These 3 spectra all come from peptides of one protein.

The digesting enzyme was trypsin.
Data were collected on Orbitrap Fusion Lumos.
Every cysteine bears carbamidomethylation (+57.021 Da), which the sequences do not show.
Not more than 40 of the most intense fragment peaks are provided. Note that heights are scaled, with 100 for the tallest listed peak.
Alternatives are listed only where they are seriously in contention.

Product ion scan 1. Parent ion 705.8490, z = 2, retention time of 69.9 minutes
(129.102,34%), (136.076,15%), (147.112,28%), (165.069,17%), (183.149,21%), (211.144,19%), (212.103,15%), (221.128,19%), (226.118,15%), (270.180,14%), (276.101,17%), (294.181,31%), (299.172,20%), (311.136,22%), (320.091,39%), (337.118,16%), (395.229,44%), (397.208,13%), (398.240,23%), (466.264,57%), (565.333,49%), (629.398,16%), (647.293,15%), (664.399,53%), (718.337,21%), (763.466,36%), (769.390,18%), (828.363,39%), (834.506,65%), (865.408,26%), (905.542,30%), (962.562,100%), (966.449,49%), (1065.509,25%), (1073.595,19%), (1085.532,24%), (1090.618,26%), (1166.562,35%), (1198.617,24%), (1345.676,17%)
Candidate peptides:
  FPTVTFANQEEK [high, 99%]
Interpreted peaks:
966.449 → y(8)
1166.562 → y(10)
129.102 → y(1)-H2O
147.112 → y(1)
865.408 → y(7)
1065.509 → y(9)
718.337 → y(6)
647.293 → y(5)
Looks chimeric with: GDM(+15.99)QGAAVVVATFK [z=2] - y(2) 294.181, b(3) 320.091, y(3) 395.229, y(4) 466.264, y(5) 565.333, y(6) 664.399, y(7) 763.466, y(8) 834.506, y(9) 905.542, y(10) 962.562, y(11) 1090.618

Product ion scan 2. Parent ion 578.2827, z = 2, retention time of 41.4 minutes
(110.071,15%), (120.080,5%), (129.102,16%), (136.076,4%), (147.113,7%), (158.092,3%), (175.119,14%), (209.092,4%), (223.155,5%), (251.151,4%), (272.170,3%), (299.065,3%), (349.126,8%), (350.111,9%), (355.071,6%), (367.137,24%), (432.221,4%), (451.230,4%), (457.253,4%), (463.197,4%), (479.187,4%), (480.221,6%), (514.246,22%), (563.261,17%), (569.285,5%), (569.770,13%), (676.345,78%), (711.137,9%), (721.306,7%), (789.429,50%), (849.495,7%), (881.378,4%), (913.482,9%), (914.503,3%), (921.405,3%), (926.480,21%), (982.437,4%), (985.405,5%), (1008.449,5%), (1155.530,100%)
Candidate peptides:
  DNHIIMQER [high, 99%]
Interpreted peaks:
676.345 → y(5)
789.429 → y(6)
367.137 → b(3)
926.480 → y(7)
563.261 → y(4)
110.071 → H immonium
175.119 → y(1)
569.770 → p-NH3++
350.111 → b(3)-NH3
349.126 → b(3)-H2O
480.221 → b(4)
223.155 → internal-HI-CO
251.151 → internal-HI
432.221 → y(3)
463.197 → b(4)-NH3
158.092 → y(1)-NH3

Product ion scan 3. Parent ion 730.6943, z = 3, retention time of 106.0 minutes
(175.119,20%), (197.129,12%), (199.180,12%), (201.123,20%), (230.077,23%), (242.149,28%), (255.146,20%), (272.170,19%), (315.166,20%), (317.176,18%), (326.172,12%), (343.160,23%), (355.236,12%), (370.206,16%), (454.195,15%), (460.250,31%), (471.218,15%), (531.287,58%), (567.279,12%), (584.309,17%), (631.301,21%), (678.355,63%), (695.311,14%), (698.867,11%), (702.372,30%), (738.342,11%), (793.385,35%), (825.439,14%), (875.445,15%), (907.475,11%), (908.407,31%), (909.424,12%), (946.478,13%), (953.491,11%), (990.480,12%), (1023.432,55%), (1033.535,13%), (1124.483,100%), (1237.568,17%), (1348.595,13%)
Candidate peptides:
  GGDLQILQQLTDDDFASTPR [high, 99%]
Interpreted peaks:
1124.483 → y(10)
678.355 → y(6)
531.287 → y(5)
1023.432 → y(9)
793.385 → y(7)
460.250 → y(4)
908.407 → y(8)
242.149 → internal-LQ
343.160 → b(4)
230.077 → b(3)
255.146 → y(2)-NH3
175.119 → y(1)
315.166 → a(4)
272.170 → y(2)
1237.568 → y(11)
370.206 → internal-LQQ
471.218 → b(5)
454.195 → b(5)-NH3
825.439 → b(8)
1348.595 → y(12)-NH3
355.236 → internal-LQI
567.279 → b(6)-NH3
738.342 → y(13)-H2O++

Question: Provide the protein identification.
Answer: SAM-dependent MTase RsmB/NOP-type domain-containing protein (g.38888, A0A1B6ENU2, Cuerna arida).

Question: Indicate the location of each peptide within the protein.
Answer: FPTVTFANQEEK (81-92), DNHIIMQER (279-287), GGDLQILQQLTDDDFASTPR (405-424).

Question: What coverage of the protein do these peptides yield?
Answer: The sequence coverage is 41 of 730 residues, equal to 6%.